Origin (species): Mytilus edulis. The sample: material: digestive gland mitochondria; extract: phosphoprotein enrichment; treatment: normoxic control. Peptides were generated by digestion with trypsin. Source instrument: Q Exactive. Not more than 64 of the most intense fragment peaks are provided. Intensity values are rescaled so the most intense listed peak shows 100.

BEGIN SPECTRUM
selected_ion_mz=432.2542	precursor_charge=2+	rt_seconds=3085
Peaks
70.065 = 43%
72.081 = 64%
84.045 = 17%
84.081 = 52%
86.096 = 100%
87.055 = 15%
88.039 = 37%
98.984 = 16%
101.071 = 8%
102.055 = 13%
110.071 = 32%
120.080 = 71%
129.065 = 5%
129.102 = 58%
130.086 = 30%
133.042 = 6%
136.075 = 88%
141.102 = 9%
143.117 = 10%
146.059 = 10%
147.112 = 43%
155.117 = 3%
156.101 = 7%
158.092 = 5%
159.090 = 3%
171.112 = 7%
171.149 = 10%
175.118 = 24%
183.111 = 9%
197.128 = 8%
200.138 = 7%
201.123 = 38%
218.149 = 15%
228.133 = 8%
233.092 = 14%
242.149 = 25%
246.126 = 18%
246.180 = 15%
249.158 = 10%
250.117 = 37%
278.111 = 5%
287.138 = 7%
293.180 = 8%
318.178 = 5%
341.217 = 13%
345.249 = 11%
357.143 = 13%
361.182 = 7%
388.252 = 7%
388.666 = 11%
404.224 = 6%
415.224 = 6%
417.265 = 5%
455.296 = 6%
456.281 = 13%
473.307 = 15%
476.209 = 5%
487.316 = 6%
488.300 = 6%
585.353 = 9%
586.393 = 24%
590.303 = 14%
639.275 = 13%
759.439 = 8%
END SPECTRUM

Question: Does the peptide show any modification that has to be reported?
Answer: No reportable modification.

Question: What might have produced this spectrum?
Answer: NYLQVVK, confident, 99%

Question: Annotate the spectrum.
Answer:
72.081: immonium V
84.045: immonium Q-NH3
84.081: immonium K-NH3
86.096: immonium L/I
87.055: a1
101.071: immonium Q
129.102: y1-H2O
130.086: y1-NH3
136.075: immonium Y
147.112: y1
246.180: y2
250.117: a2
278.111: b2
341.217: int LQV
345.249: y3
455.296: y4-H2O
456.281: y4-NH3
473.307: y4
586.393: y5

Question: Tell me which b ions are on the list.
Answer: b2.